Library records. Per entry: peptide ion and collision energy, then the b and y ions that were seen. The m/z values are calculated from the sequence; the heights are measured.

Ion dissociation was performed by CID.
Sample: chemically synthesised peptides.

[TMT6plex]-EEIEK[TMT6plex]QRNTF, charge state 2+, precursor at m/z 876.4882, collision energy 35
m/z 359.213 intensité 32 <b1>;
m/z 488.255 intensité 66 <b2>;
m/z 511.801 intensité 20 <y6²⁺>;
m/z 537.278 intensité 16 <y4>;
m/z 544.324 intensité 5 <b5²⁺>;
m/z 576.322 intensité 4 <y7²⁺>;
m/z 601.339 intensité 30 <b3>;
m/z 608.353 intensité 11 <b6²⁺>;
m/z 632.864 intensité 28 <y8²⁺>;
m/z 665.337 intensité 100 <y5>;
m/z 686.403 intensité 43 <b7²⁺>;
m/z 697.385 intensité 75 <y9²⁺>;
m/z 730.382 intensité 86 <b4>;
m/z 743.425 intensité 60 <b8²⁺>;
m/z 793.949 intensité 82 <b9²⁺>;
m/z 1022.594 intensité 97 <y6>;
m/z 1087.640 intensité 23 <b5>;
m/z 1151.637 intensité 36 <y7>;
m/z 1215.698 intensité 17 <b6>;
m/z 1264.721 intensité 41 <y8>;
m/z 1371.800 intensité 2 <b7>;
m/z 1393.764 intensité 29 <y9>

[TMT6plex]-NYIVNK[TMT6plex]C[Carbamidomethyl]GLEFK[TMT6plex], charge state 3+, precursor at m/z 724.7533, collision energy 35
m/z 344.213 intensité 33 <b1>;
m/z 376.276 intensité 29 <y1>;
m/z 507.276 intensité 45 <b2>;
m/z 523.344 intensité 79 <y2>;
m/z 595.869 intensité 69 <b6²⁺>;
m/z 620.361 intensité 63 <b3>;
m/z 652.387 intensité 42 <y3>;
m/z 670.394 intensité 34 <y7²⁺>;
m/z 675.884 intensité 48 <b7²⁺>;
m/z 704.395 intensité 33 <b8²⁺>;
m/z 760.937 intensité 54 <b9²⁺>;
m/z 765.471 intensité 11 <y4>;
m/z 776.950 intensité 100 <y9²⁺>;
m/z 822.492 intensité 33 <y5>;
m/z 825.458 intensité 67 <b10²⁺>;
m/z 833.472 intensité 81 <b5>;
m/z 898.992 intensité 34 <b11²⁺>;
m/z 915.023 intensité 75 <y11²⁺>;
m/z 982.523 intensité 31 <y6>;
m/z 1190.730 intensité 2 <b6>;
m/z 1339.781 intensité 1 <y7>;
m/z 1350.760 intensité 2 <b7>;
m/z 1453.824 intensité 3 <y8>;
m/z 1520.866 intensité 2 <b9>;
m/z 1552.892 intensité 2 <y9>

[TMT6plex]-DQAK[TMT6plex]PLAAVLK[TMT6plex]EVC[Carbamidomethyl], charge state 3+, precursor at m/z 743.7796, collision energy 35
m/z 345.197 intensité 29 <b1>;
m/z 451.279 intensité 79 <b4²⁺>;
m/z 473.256 intensité 14 <b2>;
m/z 499.805 intensité 11 <b5²⁺>;
m/z 544.293 intensité 14 <b3>;
m/z 556.347 intensité 82 <b6²⁺>;
m/z 591.866 intensité 79 <b7²⁺>;
m/z 627.385 intensité 100 <b8²⁺>;
m/z 676.919 intensité 75 <b9²⁺>;
m/z 733.461 intensité 21 <b10²⁺>;
m/z 764.417 intensité 43 <y4>;
m/z 843.523 intensité 11 <y11²⁺>;
m/z 877.501 intensité 61 <y5>;
m/z 879.042 intensité 32 <y12²⁺>;
m/z 901.551 intensité 21 <b4>;
m/z 912.090 intensité 18 <b11²⁺>;
m/z 943.071 intensité 50 <y13²⁺>;
m/z 976.570 intensité 54 <y6>;
m/z 1026.145 intensité 11 <b13²⁺>;
m/z 1047.607 intensité 39 <y7>;
m/z 1118.644 intensité 25 <y8>;
m/z 1182.725 intensité 4 <b7>;
m/z 1253.762 intensité 4 <b8>;
m/z 1328.781 intensité 39 <y10>;
m/z 1352.830 intensité 4 <b9>

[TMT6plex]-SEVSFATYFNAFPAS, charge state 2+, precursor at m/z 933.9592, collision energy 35
m/z 274.140 intensité 13 <y3>;
m/z 421.208 intensité 13 <y4>;
m/z 446.245 intensité 1 <b2>;
m/z 492.245 intensité 1 <y5>;
m/z 545.313 intensité 9 <b3>;
m/z 606.288 intensité 5 <y6>;
m/z 632.345 intensité 4 <b4>;
m/z 753.357 intensité 13 <y7>;
m/z 779.414 intensité 10 <b5>;
m/z 850.451 intensité 13 <b6>;
m/z 916.420 intensité 18 <y8>;
m/z 951.498 intensité 12 <b7>;
m/z 1017.468 intensité 6 <y9>;
m/z 1088.505 intensité 4 <y10>;
m/z 1114.562 intensité 21 <b8>;
m/z 1235.573 intensité 1 <y11>;
m/z 1261.630 intensité 17 <b9>;
m/z 1322.605 intensité 5 <y12>;
m/z 1375.673 intensité 5 <b10>;
m/z 1446.710 intensité 24 <b11>;
m/z 1593.779 intensité 100 <b12>

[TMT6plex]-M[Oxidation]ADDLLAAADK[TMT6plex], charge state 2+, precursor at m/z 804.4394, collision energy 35
m/z 376.276 intensité 100 <y1>;
m/z 377.206 intensité 8 <b1>;
m/z 448.243 intensité 3 <b2>;
m/z 491.303 intensité 15 <y2>;
m/z 562.340 intensité 22 <y3>;
m/z 563.270 intensité 26 <b3>;
m/z 580.822 intensité 1 <y9²⁺>;
m/z 633.377 intensité 31 <y4>;
m/z 678.297 intensité 38 <b4>;
m/z 704.414 intensité 39 <y5>;
m/z 791.381 intensité 11 <b5>;
m/z 817.498 intensité 19 <y6>;
m/z 904.465 intensité 20 <b6>;
m/z 930.582 intensité 84 <y7>;
m/z 975.502 intensité 18 <b7>;
m/z 1045.609 intensité 73 <y8>;
m/z 1046.539 intensité 20 <b8>;
m/z 1117.576 intensité 10 <b9>;
m/z 1160.636 intensité 9 <y9>;
m/z 1231.673 intensité 19 <y10>;
m/z 1232.603 intensité 53 <b10>

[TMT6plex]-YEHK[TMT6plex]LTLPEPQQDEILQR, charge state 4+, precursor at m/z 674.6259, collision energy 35
m/z 303.178 intensité 3 <y2>;
m/z 339.536 intensité 1 <b4³⁺>;
m/z 377.231 intensité 1 <b5³⁺>;
m/z 410.913 intensité 2 <b6³⁺>;
m/z 416.262 intensité 8 <y3>;
m/z 448.608 intensité 4 <b7³⁺>;
m/z 451.241 intensité 3 <y7²⁺>;
m/z 480.959 intensité 1 <b8³⁺>;
m/z 508.800 intensité 2 <b4²⁺>;
m/z 523.973 intensité 30 <b9³⁺>;
m/z 529.346 intensité 5 <y4>;
m/z 556.324 intensité 7 <b10³⁺>;
m/z 563.796 intensité 100 <y9²⁺>;
m/z 565.342 intensité 5 <b5²⁺>;
m/z 599.010 intensité 46 <b11³⁺>;
m/z 615.866 intensité 11 <b6²⁺>;
m/z 641.696 intensité 16 <b12³⁺>;
m/z 658.388 intensité 15 <y5>;
m/z 659.335 intensité 8 <b3>;
m/z 680.039 intensité 1 <b13³⁺>;
m/z 723.053 intensité 18 <b14³⁺>;
m/z 760.747 intensité 8 <b15³⁺>;
m/z 773.415 intensité 13 <y6>;
m/z 785.456 intensité 61 <b9²⁺>;
m/z 798.442 intensité 7 <b16³⁺>;
m/z 841.128 intensité 9 <b17³⁺>;
m/z 898.011 intensité 9 <b11²⁺>;
m/z 901.474 intensité 13 <y7>;
m/z 1029.532 intensité 1 <y8>;
m/z 1126.585 intensité 6 <y9>;
m/z 1352.680 intensité 1 <y11>

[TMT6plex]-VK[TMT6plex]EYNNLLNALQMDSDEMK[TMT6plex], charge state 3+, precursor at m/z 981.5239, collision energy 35
m/z 329.239 intensité 4 <b1>;
m/z 343.752 intensité 2 <b2²⁺>;
m/z 376.276 intensité 21 <y1>;
m/z 408.273 intensité 4 <b3²⁺>;
m/z 477.226 intensité 4 <y6²⁺>;
m/z 489.805 intensité 8 <b4²⁺>;
m/z 507.316 intensité 9 <y2>;
m/z 546.826 intensité 2 <b5²⁺>;
m/z 603.848 intensité 9 <b6²⁺>;
m/z 606.776 intensité 4 <y8²⁺>;
m/z 636.359 intensité 15 <y3>;
m/z 660.390 intensité 36 <b7²⁺>;
m/z 663.318 intensité 4 <y9²⁺>;
m/z 686.497 intensité 6 <b2>;
m/z 698.836 intensité 4 <y10²⁺>;
m/z 716.932 intensité 30 <b8²⁺>;
m/z 751.386 intensité 13 <y4>;
m/z 755.858 intensité 4 <y11²⁺>;
m/z 773.953 intensité 43 <b9²⁺>;
m/z 809.472 intensité 100 <b10²⁺>;
m/z 812.400 intensité 2 <y12²⁺>;
m/z 815.539 intensité 6 <b3>;
m/z 838.418 intensité 25 <y5>;
m/z 866.014 intensité 57 <b11²⁺>;
m/z 868.942 intensité 13 <y13²⁺>;
m/z 925.963 intensité 4 <y14²⁺>;
m/z 930.043 intensité 81 <b12²⁺>;
m/z 953.445 intensité 58 <y6>;
m/z 995.563 intensité 6 <b13²⁺>;
m/z 1053.077 intensité 17 <b14²⁺>;
m/z 1084.485 intensité 34 <y7>;
m/z 1092.645 intensité 4 <b5>;
m/z 1096.593 intensité 8 <b15²⁺>;
m/z 1154.106 intensité 17 <b16²⁺>;
m/z 1206.688 intensité 6 <b6>;
m/z 1212.544 intensité 28 <y8>;
m/z 1218.628 intensité 9 <b17²⁺>;
m/z 1284.148 intensité 19 <b18²⁺>;
m/z 1307.667 intensité 9 <y18²⁺>;
m/z 1319.772 intensité 6 <b7>;
m/z 1325.628 intensité 23 <y9>;
m/z 1396.665 intensité 9 <y10>;
m/z 1432.856 intensité 8 <b8>;
m/z 1510.708 intensité 11 <y11>;
m/z 1617.937 intensité 4 <b10>;
m/z 1731.021 intensité 4 <b11>

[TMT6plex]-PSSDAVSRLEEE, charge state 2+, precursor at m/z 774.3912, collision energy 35
m/z 277.103 intensité 1 <y2>;
m/z 414.255 intensité 5 <b2>;
m/z 431.219 intensité 2 <y7²⁺>;
m/z 501.287 intensité 8 <b3>;
m/z 515.280 intensité 19 <b8²⁺>;
m/z 519.230 intensité 3 <y4>;
m/z 524.251 intensité 1 <y9²⁺>;
m/z 571.822 intensité 8 <b9²⁺>;
m/z 611.283 intensité 3 <y11²⁺>;
m/z 616.314 intensité 52 <b4>;
m/z 636.343 intensité 32 <b10²⁺>;
m/z 675.331 intensité 5 <y5>;
m/z 687.351 intensité 27 <b5>;
m/z 700.865 intensité 100 <b11²⁺>;
m/z 762.363 intensité 11 <y6>;
m/z 786.419 intensité 14 <b6>;
m/z 861.431 intensité 3 <y7>;
m/z 873.452 intensité 6 <b7>;
m/z 932.468 intensité 43 <y8>;
m/z 1029.553 intensité 3 <b8>;
m/z 1047.495 intensité 6 <y9>;
m/z 1134.527 intensité 3 <y10>;
m/z 1142.637 intensité 1 <b9>;
m/z 1221.559 intensité 2 <y11>

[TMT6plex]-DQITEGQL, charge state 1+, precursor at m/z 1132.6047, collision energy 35
m/z 345.197 intensité 15 <b1>;
m/z 473.256 intensité 42 <b2>;
m/z 586.340 intensité 48 <b3>;
m/z 687.387 intensité 34 <b4>;
m/z 788.415 intensité 19 <y7>;
m/z 816.430 intensité 88 <b5>;
m/z 873.452 intensité 42 <b6>;
m/z 1001.510 intensité 100 <b7>

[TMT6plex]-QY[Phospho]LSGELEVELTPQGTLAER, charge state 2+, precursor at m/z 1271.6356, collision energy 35
m/z 375.199 intensité 2 <y3>;
m/z 488.283 intensité 6 <y4>;
m/z 601.258 intensité 5 <b2>;
m/z 607.822 intensité 3 <y11²⁺>;
m/z 646.352 intensité 8 <y6>;
m/z 657.357 intensité 3 <y12²⁺>;
m/z 714.343 intensité 10 <b3>;
m/z 721.878 intensité 1 <y13²⁺>;
m/z 774.410 intensité 7 <y7>;
m/z 778.420 intensité 2 <y14²⁺>;
m/z 801.375 intensité 11 <b4>;
m/z 842.941 intensité 7 <y15²⁺>;
m/z 858.396 intensité 6 <b5>;
m/z 871.463 intensité 100 <y8>;
m/z 914.968 intensité 9 <y17²⁺>;
m/z 971.510 intensité 12 <y18²⁺>;
m/z 972.511 intensité 45 <y9>;
m/z 987.439 intensité 31 <b6>;
m/z 1085.595 intensité 60 <y10>;
m/z 1093.025 intensité 15 <y19²⁺>;
m/z 1100.523 intensité 37 <b7>;
m/z 1214.638 intensité 92 <y11>;
m/z 1229.565 intensité 74 <b8>;
m/z 1313.706 intensité 20 <y12>;
m/z 1328.634 intensité 38 <b9>;
m/z 1442.749 intensité 21 <y13>;
m/z 1457.676 intensité 32 <b10>;
m/z 1555.833 intensité 20 <y14>;
m/z 1570.760 intensité 28 <b11>;
m/z 1671.808 intensité 7 <b12>;
m/z 1684.875 intensité 4 <y15>;
m/z 1741.897 intensité 11 <y16>;
m/z 1828.929 intensité 10 <y17>;
m/z 1896.919 intensité 3 <b14>;
m/z 1942.013 intensité 4 <y18>;
m/z 1953.941 intensité 5 <b15>

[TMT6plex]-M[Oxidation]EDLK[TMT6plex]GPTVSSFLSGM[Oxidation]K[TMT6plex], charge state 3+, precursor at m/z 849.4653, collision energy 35
m/z 376.276 intensité 15 <y1>;
m/z 377.206 intensité 7 <b1>;
m/z 506.248 intensité 4 <b2>;
m/z 546.312 intensité 11 <b5²⁺>;
m/z 574.823 intensité 15 <b6²⁺>;
m/z 580.333 intensité 15 <y3>;
m/z 621.275 intensité 41 <b3>;
m/z 623.349 intensité 7 <b7²⁺>;
m/z 667.365 intensité 41 <y4>;
m/z 699.879 intensité 4 <y11²⁺>;
m/z 723.407 intensité 33 <b9²⁺>;
m/z 734.359 intensité 19 <b4>;
m/z 766.923 intensité 22 <b10²⁺>;
m/z 780.449 intensité 19 <y5>;
m/z 810.439 intensité 11 <b11²⁺>;
m/z 883.974 intensité 52 <b12²⁺>;
m/z 907.018 intensité 4 <y13²⁺>;
m/z 927.517 intensité 15 <y6>;
m/z 940.516 intensité 67 <b13²⁺>;
m/z 963.560 intensité 100 <y14²⁺>;
m/z 984.032 intensité 33 <b14²⁺>;
m/z 1012.542 intensité 19 <b15²⁺>;
m/z 1014.549 intensité 15 <y7>;
m/z 1021.074 intensité 4 <y15²⁺>;
m/z 1085.595 intensité 7 <y16²⁺>;
m/z 1086.060 intensité 15 <b16²⁺>;
m/z 1091.617 intensité 7 <b5>;
m/z 1101.581 intensité 26 <y8>;
m/z 1200.650 intensité 7 <y9>;
m/z 1455.771 intensité 7 <y12>

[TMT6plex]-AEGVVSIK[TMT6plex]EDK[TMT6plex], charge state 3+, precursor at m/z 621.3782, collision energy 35
m/z 301.207 intensité 7 <b1>;
m/z 376.276 intensité 57 <y1>;
m/z 430.250 intensité 16 <b2>;
m/z 487.271 intensité 5 <b3>;
m/z 489.305 intensité 14 <y4²⁺>;
m/z 491.303 intensité 12 <y2>;
m/z 545.847 intensité 9 <y5²⁺>;
m/z 586.340 intensité 17 <b4>;
m/z 589.363 intensité 21 <y6²⁺>;
m/z 638.897 intensité 12 <y7²⁺>;
m/z 685.408 intensité 12 <b5>;
m/z 686.416 intensité 21 <b9²⁺>;
m/z 688.432 intensité 5 <y8²⁺>;
m/z 716.942 intensité 21 <y9²⁺>;
m/z 743.930 intensité 100 <b10²⁺>;
m/z 772.440 intensité 10 <b6>;
m/z 781.464 intensité 21 <y10²⁺>;
m/z 885.524 intensité 2 <b7>;
m/z 977.603 intensité 3 <y4>;
m/z 1177.719 intensité 2 <y6>

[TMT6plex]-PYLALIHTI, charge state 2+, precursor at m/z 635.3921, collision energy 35
m/z 233.150 intensité 2 <y2>;
m/z 370.208 intensité 10 <y3>;
m/z 483.293 intensité 2 <y4>;
m/z 490.286 intensité 1 <b2>;
m/z 519.321 intensité 61 <b7²⁺>;
m/z 569.845 intensité 100 <b8²⁺>;
m/z 596.377 intensité 2 <y5>;
m/z 603.370 intensité 9 <b3>;
m/z 674.407 intensité 7 <b4>;
m/z 787.492 intensité 27 <b5>;
m/z 900.576 intensité 66 <b6>;
m/z 1037.635 intensité 3 <b7>

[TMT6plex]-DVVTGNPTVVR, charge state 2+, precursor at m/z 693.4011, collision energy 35
m/z 274.187 intensité 5 <y2>;
m/z 343.203 intensité 15 <y6²⁺>;
m/z 345.197 intensité 90 <b1>;
m/z 373.256 intensité 5 <y3>;
m/z 444.266 intensité 67 <b2>;
m/z 543.334 intensité 60 <b3>;
m/z 571.356 intensité 30 <y5>;
m/z 644.382 intensité 27 <b4>;
m/z 701.403 intensité 15 <b5>;
m/z 742.421 intensité 38 <y7>;
m/z 815.446 intensité 100 <b6>;
m/z 843.468 intensité 83 <y8>;
m/z 942.537 intensité 100 <y9>;
m/z 1013.547 intensité 15 <b8>;
m/z 1041.605 intensité 75 <y10>;
m/z 1112.615 intensité 20 <b9>;
m/z 1211.683 intensité 43 <b10>